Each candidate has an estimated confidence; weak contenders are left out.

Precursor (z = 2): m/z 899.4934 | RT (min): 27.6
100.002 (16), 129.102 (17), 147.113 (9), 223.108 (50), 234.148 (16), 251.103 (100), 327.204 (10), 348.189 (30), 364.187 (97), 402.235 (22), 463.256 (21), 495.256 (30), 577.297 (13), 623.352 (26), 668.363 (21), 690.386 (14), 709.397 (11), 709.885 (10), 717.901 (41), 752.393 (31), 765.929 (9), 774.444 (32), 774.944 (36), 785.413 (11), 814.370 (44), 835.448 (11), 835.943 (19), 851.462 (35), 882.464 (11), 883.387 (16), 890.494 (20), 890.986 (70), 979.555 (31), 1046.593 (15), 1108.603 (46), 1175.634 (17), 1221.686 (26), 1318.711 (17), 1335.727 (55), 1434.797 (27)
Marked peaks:
251.103 → b2
364.187 → b3
890.986 → prec-NH3(2+)
1335.727 → y11
223.108 → a2
1108.603 → y9
717.901 → y12(2+)
774.944 → y13(2+)+i
851.462 → y7
774.444 → y13(2+)
979.555 → y8
752.393 → y6
495.256 → y4
348.189 → y3
1434.797 → y12
1221.686 → y10
623.352 → y5
668.363 → y11(2+)
463.256 → b4
890.494 → prec-H2O(2+)
129.102 → y1-H2O
1318.711 → y11-NH3
1175.634 → b10
234.148 → y2
1046.593 → b9
690.386 → b6
577.297 → b5
327.204 → internal IVN
765.929 → y13-NH3(2+)
147.113 → y1
Interpretation: SYIVNLEKVEKFNSK, probability 99%
Mods: none
Formula: C82H132N20O25
Calculated monoisotopic mass: 1796.9672 Da
Precursor mass error: +2.8 ppm
Share of listed intensity explained: 85%
Cleavages seen: 13 of 14
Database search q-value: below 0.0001
Taxon: Cellulophaga lytica
Measured neutral mass: 1796.972 Da

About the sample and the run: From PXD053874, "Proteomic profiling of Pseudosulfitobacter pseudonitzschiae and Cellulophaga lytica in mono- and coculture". The study covers Cellulophaga lytica and Pseudosulfitobacter pseudonitzschiae. Recorded for this sample: material: cells from agar colonies; medium: RMAR agar (1.2% agar). The protease used was trypsin. Instrument used: Orbitrap Exploris 480. Fragmentation used: HCD.